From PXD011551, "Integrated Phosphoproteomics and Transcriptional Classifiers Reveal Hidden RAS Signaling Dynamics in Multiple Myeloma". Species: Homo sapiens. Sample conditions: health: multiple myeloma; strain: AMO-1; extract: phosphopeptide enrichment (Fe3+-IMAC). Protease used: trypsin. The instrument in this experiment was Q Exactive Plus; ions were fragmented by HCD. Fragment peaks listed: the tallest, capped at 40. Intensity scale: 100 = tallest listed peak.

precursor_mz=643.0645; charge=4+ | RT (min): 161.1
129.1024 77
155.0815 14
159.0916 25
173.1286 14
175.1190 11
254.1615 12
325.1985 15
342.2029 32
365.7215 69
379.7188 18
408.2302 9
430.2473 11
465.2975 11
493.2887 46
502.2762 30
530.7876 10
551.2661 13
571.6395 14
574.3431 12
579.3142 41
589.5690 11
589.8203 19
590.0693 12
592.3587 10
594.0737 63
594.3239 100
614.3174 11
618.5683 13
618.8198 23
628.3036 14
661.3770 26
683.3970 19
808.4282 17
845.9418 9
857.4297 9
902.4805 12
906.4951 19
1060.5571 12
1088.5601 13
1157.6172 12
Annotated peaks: 430.2473 (y3), 683.3970 (y5), 342.2029 (y5(2+)), 551.2661 (y9(2+)), 628.3036 (y11(2+)), 254.1615 (b2), 325.1985 (b3), 493.2887 (b5), 592.3587 (b6), 129.1024 (y1-H2O), 906.4951 (y8-H3PO4), 502.2762 (y9-H3PO4(2+)), 530.7876 (y10-H3PO4(2+)), 1157.6172 (y11-H3PO4), 579.3142 (y11-H3PO4(2+)), 808.4282 (y15-H3PO4(2+)), 574.3431 (b6-H2O), 661.3770 (b7-H3PO4), 379.7188 (b8-H3PO4(2+)), 408.2302 (b9-H3PO4(2+)), 902.4805 (b10-H3PO4), 1088.5601 (b11-H3PO4), 465.2975 (a5), 618.5683 (parent-H3PO4(4+)), 155.0815 (internal PG), 159.0916 (immonium W), 618.8198 (parent-H3PO4(4+) 13C)
Leading candidate: RPAPAVS[Phospho]PGSWKPGPPGS[Phospho]PRPWK [0.99]
Modified residues: phosphorylation on S7 and phosphorylation on S18 | Elemental formula: C112H171N33O33P2 | Calculated monoisotopic mass: 2568.2192 Da | Error: +3.8 ppm | Explained intensity: 61% | Backbone bonds with an ion: 8 of 22 | Protein's organism: Homo sapiens | Residues whose order the peaks leave open: R1-P2, P4-A5, S7-K12, P13-G14, P15-S18, P19-R20, P21-K23